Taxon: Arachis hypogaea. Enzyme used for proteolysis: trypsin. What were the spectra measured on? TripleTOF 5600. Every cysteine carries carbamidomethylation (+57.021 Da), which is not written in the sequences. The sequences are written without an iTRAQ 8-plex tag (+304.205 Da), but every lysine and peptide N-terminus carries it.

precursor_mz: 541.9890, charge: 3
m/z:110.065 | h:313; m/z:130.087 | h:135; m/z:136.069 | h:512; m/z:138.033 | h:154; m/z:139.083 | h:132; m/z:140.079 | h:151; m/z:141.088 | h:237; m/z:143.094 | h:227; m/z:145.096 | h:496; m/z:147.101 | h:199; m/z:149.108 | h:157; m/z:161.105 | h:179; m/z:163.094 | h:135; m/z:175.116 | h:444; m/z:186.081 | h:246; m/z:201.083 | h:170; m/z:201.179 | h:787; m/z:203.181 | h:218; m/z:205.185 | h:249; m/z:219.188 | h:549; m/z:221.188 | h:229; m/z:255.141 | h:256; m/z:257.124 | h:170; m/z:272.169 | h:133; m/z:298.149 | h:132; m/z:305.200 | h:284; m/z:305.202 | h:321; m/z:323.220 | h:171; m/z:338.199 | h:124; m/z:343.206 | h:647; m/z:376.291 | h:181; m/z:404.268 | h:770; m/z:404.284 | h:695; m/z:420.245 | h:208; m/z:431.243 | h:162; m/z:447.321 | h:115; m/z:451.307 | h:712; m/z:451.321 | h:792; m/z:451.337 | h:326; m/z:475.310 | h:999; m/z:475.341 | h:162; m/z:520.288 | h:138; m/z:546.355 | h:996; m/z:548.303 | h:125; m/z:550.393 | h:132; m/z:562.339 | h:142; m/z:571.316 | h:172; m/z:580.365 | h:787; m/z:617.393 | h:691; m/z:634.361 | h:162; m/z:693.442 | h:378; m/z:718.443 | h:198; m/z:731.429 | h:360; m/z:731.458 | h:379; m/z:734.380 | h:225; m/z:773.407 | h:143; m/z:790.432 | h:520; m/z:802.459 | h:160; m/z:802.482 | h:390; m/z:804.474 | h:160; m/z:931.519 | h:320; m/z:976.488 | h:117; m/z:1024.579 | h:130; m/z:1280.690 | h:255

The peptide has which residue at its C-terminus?
Lysine [K].

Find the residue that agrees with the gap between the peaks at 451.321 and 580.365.
A difference of 129.044 is observed; it matches glutamate (E), residue mass 129.043.

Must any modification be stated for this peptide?
No reportable modification.

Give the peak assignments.
m/z 451.321: y1 +K
m/z 580.365: y2 +E
m/z 693.442: y3 +I
m/z 404.284: b1 +V
m/z 475.310: b2 +A
m/z 546.355: b3 +A
m/z 617.393: b4 +A
m/z 731.429: b5 +N
m/z 802.482: b6 +A
m/z 931.519: b7 +E
m/z 804.474: y4-H2O
m/z 376.291: a1
m/z 447.321: a2
m/z 257.124: AAN internal

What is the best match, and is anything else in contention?
VAAANAEIEK
How sure: 0.99

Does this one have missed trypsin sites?
There are none.